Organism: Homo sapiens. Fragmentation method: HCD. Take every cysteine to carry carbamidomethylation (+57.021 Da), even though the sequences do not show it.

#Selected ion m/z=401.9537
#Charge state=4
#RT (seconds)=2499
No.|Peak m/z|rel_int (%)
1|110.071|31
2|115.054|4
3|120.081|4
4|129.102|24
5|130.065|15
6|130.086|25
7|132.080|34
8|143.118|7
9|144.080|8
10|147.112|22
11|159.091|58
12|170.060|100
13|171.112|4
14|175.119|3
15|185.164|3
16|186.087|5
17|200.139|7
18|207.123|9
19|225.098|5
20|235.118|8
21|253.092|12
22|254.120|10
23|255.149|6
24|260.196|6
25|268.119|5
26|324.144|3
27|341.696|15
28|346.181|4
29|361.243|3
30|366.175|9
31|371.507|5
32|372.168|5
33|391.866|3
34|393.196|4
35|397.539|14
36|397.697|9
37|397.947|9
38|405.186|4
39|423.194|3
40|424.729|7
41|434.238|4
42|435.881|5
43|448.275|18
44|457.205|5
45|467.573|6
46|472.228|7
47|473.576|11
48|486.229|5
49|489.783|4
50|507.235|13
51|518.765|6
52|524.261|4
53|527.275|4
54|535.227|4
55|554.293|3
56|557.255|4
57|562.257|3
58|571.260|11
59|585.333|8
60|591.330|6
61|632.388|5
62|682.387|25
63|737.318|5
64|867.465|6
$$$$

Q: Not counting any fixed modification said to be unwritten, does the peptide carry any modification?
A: No, there is none to report.

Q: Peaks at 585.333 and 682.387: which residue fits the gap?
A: The observed gap, 97.054, agrees with the residue mass of proline (P), 97.053.

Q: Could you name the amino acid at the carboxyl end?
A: Lysine, written K.

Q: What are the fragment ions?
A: {"147.112": "y1 +K", "260.196": "y2 +I", "361.243": "y3 +T", "448.275": "y4 +S", "585.333": "y5 +H", "682.387": "y6 +P", "341.696": "y6^2", "867.465": "y8 +GQ", "434.238": "y8^2", "527.275": "y9^2 +W", "397.539": "y10^3 +H", "435.881": "y11^3 +D", "473.576": "y12^3 +L", "129.102": "y1-H2O", "130.086": "y1-NH3", "518.765": "y9-NH3^2", "397.697": "precursor-NH3^4", "366.175": "LDH internal", "372.168": "WGQ internal", "423.194": "PHST internal", "110.071": "Imm-H", "159.091": "Imm-W", "397.947": "precursor-NH3^4 13C"}

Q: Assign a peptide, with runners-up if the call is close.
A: {"WLDHWGQPHSTIK": "99%"}

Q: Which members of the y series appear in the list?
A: y1, y2, y3, y4, y5, y6, y8, y9, y10, y11 and y12.

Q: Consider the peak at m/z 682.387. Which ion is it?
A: The signal at m/z 682.387 is annotated y6: the last 6 residues (PHSTIK), charge 1+.

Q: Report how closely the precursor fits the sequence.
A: -2.4 ppm, based on a calculated m/z of 401.9547.